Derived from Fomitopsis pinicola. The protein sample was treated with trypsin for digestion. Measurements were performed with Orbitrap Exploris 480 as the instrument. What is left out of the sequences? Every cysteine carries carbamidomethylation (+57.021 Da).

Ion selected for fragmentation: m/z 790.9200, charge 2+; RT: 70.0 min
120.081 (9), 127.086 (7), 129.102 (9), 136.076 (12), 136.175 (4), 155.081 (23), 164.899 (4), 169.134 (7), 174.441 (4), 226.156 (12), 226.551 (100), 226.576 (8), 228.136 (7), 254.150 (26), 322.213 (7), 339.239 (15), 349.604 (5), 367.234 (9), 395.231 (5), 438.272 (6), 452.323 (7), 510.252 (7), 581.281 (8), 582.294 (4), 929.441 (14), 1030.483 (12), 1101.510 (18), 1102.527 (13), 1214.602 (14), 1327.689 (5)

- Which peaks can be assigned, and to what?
  y3 at 395.231, y4 at 510.252, y9 at 929.441, y10 at 1030.483, y11 at 1101.510, y12 at 1214.602, y13 at 1327.689, b2 at 155.081, b3 at 254.150, b4 at 367.234, y1-18 at 129.102, a2 at 127.086, a3 at 226.156, a4 at 339.239, imm F at 120.081, imm Y at 136.076

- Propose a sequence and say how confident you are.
  * GPVILATGGYAADFTK: 0.99